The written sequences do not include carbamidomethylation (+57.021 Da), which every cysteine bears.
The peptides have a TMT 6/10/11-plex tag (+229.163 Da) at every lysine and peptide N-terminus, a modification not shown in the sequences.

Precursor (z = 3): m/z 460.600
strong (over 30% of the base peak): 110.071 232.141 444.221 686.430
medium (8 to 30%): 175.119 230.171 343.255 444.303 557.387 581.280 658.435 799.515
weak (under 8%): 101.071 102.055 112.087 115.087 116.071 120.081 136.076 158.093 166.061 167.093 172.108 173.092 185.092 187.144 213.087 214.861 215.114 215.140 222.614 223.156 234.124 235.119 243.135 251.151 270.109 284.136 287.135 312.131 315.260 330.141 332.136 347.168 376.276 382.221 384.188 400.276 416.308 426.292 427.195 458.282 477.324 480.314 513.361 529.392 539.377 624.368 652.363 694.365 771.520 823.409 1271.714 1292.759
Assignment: LTIELHPDGR
P(correct): 99%
Next best: -
Modified residues: only the fixed ones; Elemental formula: C58[13C]4H103N16[15N]O18; Calculated mass: 1378.7772 Da; From protein: Transcription initiation factor TFIID subunit 7 (TAF7, Q15545); Organism: Homo sapiens; Observed mass: 1378.778 Da; Residues whose order the peaks leave open: none
Peaks accounted for:
imm E: 102.06
imm H: 110.07
imm R-17: 112.09
y1-17: 158.09
y1: 175.12
internal PD-28: 185.09
internal TI-28: 187.14
internal PD: 213.09
y2-17: 215.11
internal TI: 215.14
y4^2: 222.61
internal LH-28: 223.16
intact tag: 230.17
y2: 232.14
internal HP: 235.12
internal IE: 243.14
internal LH: 251.15
internal PDG: 270.11
a1: 315.26
y3-17: 330.14
b1: 343.26
y3: 347.17
a2: 416.31
b2-18: 426.29
y4-17: 427.20
y4: 444.22
b2: 444.30
a3: 529.39
b3-18: 539.38
b3: 557.39
y5: 581.28
a4: 658.44
b4: 686.43
y6: 694.37
a5: 771.52
b5: 799.52
y7: 823.41

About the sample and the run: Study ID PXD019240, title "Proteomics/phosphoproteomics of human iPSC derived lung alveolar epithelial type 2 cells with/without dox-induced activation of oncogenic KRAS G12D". Sample organism: Homo sapiens. Sample details: strain: iPSC line with NKX2-1 GFP and SFTPC tdTomato reporters; material: iPSC-derived alveolar epithelial type 2 cells; genotype: doxycycline-inducible KRAS G12D in AAVS1; extract: whole proteome; tmt mix: doxycycline vs vehicle. Digestion protease: trypsin. Analysis was carried out on Q Exactive HF-X. The peak lists were processed by MaxQuant, which moves fragments of known charge to their 1+ m/z.